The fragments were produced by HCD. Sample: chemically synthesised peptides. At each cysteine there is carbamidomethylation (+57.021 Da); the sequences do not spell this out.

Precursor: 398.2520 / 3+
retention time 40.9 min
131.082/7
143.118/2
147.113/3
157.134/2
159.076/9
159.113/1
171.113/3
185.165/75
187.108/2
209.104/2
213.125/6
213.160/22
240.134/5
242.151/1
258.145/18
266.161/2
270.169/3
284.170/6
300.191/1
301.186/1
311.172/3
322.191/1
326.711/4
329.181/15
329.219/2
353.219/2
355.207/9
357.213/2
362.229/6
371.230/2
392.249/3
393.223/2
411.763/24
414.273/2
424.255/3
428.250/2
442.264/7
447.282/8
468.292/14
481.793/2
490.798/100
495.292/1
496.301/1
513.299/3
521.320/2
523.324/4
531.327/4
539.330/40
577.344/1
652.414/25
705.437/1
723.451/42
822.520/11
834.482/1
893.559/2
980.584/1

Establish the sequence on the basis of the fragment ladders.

The uncharged mass of the precursor at m/z 398.2520 (3+) is 1191.734 Da.

y series (read from the C-terminus; start 19.018, water plus a proton):
y1 147.113: +128.095 = K
y2 284.170: +137.057 = H
y3 355.207: +71.037 = A
y4 468.292: +113.085 = L/I
y5 539.330: +71.038 = A
y6 652.414: +113.084 = L/I
y7 723.451: +71.037 = A
y8 822.520: +99.069 = V
y9 893.559: +71.039 = A
y10 980.584: +87.025 = S
From: last y ion; to: whole peptide (MH+); difference: 212.16 = a gap (could be L/I + V, in either order)

From the N-terminus, the b series, with one proton (1.007) as its origin:
b2 213.160: +212.153 = a gap (could be L/I + V, in either order)
b3 300.191: +87.031 = S
b4 371.230: +71.039 = A

Result: [212.153]SAVALALAHK, incomplete where a mass is shown. I and L are not distinguished.

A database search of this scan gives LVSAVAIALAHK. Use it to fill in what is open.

212.153 Da is LV, whose residues add up to 212.152.
The whole peptide comes to 1191.734 Da, against 1191.734 measured.

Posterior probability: 99%
Peak labels: y1 +K 147.113; y2 +H 284.170; y3 +A 355.207; y4 +L 468.292; y5 +A 539.330; y5++ 270.169; y6 +I 652.414; y6++ 326.711; y7 +A 723.451; y7++ 362.229; y8 +V 822.520; y8++ 411.763; y9 +A 893.559; y9++ 447.282; y10 +S 980.584; y10++ 490.798; b2 +LV 213.160; b3 +S 300.191; b4 +A 371.230; y2-H2O 266.161; y10-H2O++ 481.793; y11-H2O++ 531.327; b4-H2O 353.219; b6-H2O 523.324; a2 185.165; parent-H2O+++ 392.249; internal SA-CO 131.082; internal AV-CO 143.118; internal SA 159.076; internal VS-CO 159.113; internal AV 171.113; internal VS 187.108; internal AH 209.104; internal VSA-H2O 240.134; internal AVA 242.151; internal VSA 258.145; internal SAVA 329.181; internal VSAV 357.213; internal ALAH 393.223